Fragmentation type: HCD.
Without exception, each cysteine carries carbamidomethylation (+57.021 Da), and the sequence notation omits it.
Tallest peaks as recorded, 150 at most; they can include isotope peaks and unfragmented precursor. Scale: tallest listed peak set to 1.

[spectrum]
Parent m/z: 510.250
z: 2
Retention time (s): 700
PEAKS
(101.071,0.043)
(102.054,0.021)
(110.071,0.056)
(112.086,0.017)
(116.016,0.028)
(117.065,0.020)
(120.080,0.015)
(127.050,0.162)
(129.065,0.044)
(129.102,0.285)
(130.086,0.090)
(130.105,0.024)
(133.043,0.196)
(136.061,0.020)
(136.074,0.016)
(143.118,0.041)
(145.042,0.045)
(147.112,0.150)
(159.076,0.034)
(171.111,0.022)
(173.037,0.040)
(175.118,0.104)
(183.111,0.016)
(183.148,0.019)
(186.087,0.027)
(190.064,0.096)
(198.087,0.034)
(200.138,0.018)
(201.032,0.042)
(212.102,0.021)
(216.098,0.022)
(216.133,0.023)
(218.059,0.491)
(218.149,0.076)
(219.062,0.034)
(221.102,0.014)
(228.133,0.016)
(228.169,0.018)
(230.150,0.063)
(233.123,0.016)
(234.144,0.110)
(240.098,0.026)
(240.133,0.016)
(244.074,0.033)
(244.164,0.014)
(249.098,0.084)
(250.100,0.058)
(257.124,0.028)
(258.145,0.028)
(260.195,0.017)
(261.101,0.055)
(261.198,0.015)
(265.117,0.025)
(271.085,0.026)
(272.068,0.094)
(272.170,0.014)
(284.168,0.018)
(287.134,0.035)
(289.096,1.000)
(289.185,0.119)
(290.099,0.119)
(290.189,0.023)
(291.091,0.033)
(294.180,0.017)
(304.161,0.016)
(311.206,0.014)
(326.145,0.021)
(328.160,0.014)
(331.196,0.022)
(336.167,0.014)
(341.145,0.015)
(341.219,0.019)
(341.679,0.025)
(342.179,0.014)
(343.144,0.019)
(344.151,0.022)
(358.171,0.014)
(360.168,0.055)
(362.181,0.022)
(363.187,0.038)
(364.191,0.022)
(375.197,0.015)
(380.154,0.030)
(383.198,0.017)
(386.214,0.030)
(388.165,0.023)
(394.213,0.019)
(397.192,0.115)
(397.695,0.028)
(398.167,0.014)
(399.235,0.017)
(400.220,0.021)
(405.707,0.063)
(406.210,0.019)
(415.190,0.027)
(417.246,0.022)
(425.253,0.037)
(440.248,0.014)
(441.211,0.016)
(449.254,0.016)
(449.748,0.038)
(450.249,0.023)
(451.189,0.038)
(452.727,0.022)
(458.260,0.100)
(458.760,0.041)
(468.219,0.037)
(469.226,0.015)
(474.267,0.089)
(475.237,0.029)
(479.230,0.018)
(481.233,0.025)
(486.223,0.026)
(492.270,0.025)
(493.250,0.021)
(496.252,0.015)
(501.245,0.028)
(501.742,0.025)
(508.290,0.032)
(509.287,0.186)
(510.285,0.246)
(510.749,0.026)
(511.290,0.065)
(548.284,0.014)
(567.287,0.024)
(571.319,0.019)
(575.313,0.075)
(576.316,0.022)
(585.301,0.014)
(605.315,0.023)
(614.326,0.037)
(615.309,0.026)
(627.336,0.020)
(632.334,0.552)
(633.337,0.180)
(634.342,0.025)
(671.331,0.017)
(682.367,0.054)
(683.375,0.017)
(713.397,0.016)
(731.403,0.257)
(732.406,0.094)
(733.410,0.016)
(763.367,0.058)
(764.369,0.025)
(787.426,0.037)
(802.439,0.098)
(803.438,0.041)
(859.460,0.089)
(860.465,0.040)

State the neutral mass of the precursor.
Applying (m/z − 1.00728) × 2 yields 1018.485 Da.

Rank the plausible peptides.
1. CGAVGTGQAAK, 0.99

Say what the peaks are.
101.071 = imm(Q), 129.065 = internal GA, 129.102 = y1-H2O, 130.086 = y1-NH3, 130.105 = y1-H2O isotope, 133.043 = a1, 143.118 = internal AV-CO, 147.112 = y1, 159.076 = internal GT, 171.111 = internal AV, 186.087 = internal GQ, 190.064 = a2, 198.087 = internal GTG-H2O, 200.138 = y2-H2O, 216.098 = internal GTG, 218.059 = b2, 218.149 = y2, 219.062 = b2 isotope, 228.133 = internal GAV, 240.133 = internal VGT-H2O, 257.124 = internal GQA, 258.145 = internal VGT, 261.101 = a3, 271.085 = b3-H2O, 287.134 = internal TGQ, 289.096 = b3, 289.185 = y3, 290.099 = b3 isotope, 290.189 = y3 isotope, 328.160 = internal GQAA, 358.171 = internal TGQA, 360.168 = a4, 388.165 = b4, 399.235 = y4-H2O, 400.220 = y4-NH3, 417.246 = y4, 474.267 = y5, 501.245 = p-H2O²⁺, 501.742 = p-H2O²⁺ isotope, 575.313 = y6, 576.316 = y6 isotope, 614.326 = y7-H2O, 615.309 = y7-NH3, 632.334 = y7, 633.337 = y7 isotope, 634.342 = y7 2nd isotope, 713.397 = y8-H2O, 731.403 = y8, 732.406 = y8 isotope, 733.410 = y8 2nd isotope, 802.439 = y9, 803.438 = y9 isotope, 859.460 = y10, 860.465 = y10 isotope

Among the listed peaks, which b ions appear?
b2, b3 and b4.

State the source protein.
3-hydroxyisobutyrate dehydrogenase, mitochondrial (HIBADH, P31937), residues 199 to 209.

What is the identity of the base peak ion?
m/z 289.096, ion b3, the first 3 residues (CGA), charge 1+.

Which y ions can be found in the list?
y1, y2, y3, y4, y5, y6, y7, y8, y9 and y10.